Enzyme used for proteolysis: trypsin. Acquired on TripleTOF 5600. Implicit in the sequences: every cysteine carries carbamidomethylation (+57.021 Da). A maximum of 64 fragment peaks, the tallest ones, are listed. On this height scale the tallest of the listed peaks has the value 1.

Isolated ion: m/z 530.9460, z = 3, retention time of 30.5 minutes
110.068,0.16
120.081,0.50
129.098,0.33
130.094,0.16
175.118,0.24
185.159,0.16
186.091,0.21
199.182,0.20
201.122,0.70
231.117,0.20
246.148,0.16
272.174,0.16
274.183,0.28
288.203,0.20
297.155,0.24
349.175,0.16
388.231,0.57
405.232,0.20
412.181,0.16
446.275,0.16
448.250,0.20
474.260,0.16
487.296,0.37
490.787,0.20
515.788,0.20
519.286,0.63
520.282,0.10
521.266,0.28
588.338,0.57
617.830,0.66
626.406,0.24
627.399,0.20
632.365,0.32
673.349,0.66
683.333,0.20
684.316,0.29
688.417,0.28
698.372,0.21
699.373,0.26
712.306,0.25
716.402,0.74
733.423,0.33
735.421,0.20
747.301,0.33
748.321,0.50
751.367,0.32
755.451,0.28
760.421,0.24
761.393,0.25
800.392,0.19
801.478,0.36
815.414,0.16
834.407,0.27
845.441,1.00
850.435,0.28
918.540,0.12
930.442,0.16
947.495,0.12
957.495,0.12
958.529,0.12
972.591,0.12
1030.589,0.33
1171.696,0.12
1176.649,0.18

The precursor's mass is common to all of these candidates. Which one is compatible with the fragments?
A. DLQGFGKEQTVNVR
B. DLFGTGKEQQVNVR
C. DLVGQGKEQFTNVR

The answer is A, DLQGFGKEQTVNVR. How many b and y ions match? 9 for A, 4 for B and 4 for C.

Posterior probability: 0.99
Marked peaks: 120.081 imm F; 175.118 y1; 201.122 a2; 274.183 y2; 388.231 y3; 487.296 y4; 515.788 y9++; 588.338 y5; 617.830 y11++; 673.349 y12-NH3++; 699.373 y6-NH3; 716.402 y6; 845.441 y7